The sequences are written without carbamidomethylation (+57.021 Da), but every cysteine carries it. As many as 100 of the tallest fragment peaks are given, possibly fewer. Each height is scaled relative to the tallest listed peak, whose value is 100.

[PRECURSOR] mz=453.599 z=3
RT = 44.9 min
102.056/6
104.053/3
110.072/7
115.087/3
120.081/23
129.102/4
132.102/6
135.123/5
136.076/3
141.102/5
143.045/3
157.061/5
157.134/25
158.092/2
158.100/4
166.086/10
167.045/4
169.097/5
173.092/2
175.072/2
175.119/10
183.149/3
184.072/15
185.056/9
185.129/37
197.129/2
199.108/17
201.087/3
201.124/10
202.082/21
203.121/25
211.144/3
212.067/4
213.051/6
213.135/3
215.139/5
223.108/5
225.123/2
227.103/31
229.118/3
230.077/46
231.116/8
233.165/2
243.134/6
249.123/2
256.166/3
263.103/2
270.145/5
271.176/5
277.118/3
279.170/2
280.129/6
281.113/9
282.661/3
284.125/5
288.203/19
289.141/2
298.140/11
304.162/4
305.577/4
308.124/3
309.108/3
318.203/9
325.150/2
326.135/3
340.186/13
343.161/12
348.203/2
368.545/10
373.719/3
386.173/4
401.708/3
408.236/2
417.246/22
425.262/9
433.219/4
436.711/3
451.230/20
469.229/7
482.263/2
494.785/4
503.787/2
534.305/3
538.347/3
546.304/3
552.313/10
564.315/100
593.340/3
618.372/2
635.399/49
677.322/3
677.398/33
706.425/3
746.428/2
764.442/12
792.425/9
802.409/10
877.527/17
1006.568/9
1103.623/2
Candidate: IAAPELEPLHLR - 0.99
PTMs: none | Formula: C62H103N17O17 | Bonds covered: 10 of 11 | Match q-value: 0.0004 | Protein's organism: Mus musculus | Neutral mass: 1357.775 Da
Explained peaks: y5 at 635.40; b2 at 185.13; a2 at 157.13; y2 at 288.20; y7 at 877.53; int. PEL at 340.19; y6 at 764.44; int. APE at 298.14; y1 at 175.12; y9++ at 552.31; y9+++ at 368.55; y8 at 1006.57; y3 at 425.26; y5++ at 318.20; Imm-H at 110.07; int. PELE at 469.23; Imm-E at 102.06; int. APE-H2O at 280.13; y2-NH3 at 271.18; y8-H2O++ at 494.79; y3++ at 213.14; y6-H2O++ at 373.72; b3 at 256.17; y4 at 538.35; y9 at 1103.62; b5 at 482.26; y6-H2O at 746.43; y5-NH3 at 618.37; y8++ at 503.79; y3-NH3 at 408.24; int. PLH at 348.20; y1-NH3 at 158.09

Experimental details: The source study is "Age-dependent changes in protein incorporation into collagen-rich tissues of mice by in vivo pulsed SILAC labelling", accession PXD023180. The sample derives from Mus musculus. Conditions of this sample: treatment: pulsed SILAC heavy lysine diet. The peptides result from digestion with trypsin. The peptide ions were fragmented by HCD.